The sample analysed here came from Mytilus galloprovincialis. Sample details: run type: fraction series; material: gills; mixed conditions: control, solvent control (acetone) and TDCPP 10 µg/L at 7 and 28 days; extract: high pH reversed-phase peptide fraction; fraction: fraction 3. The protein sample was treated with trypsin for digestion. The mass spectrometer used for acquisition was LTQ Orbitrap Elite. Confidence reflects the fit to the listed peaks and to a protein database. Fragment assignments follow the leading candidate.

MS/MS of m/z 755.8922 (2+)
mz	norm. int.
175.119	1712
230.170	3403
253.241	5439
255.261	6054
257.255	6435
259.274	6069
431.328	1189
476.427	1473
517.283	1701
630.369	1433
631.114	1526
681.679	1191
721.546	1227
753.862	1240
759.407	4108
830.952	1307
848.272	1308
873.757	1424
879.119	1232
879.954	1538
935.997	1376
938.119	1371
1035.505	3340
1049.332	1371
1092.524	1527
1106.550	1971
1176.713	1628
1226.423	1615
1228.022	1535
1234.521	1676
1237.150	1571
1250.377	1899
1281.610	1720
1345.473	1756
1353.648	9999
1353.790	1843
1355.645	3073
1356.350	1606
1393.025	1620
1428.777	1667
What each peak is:
ion	m/z
y1	175.12
intact tag	230.17
b3	517.28
b4	630.37
b5	759.41
b7	1035.51
b8	1106.55
Rank 1: [+229.1629]-TGELEFEAVMR - 90%
Modified residues: a TMT 6/10/11-plex tag on the N-terminus
Formula: C63[13C]4H108N15[15N]O21S
Intensity explained: 19%
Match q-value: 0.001
From protein: Adducin (MGAL_10B092214, A0A8B6HF54)
Species: Mytilus galloprovincialis
Order not shown by the fragments: T1-E3, F6-E7, V9-M10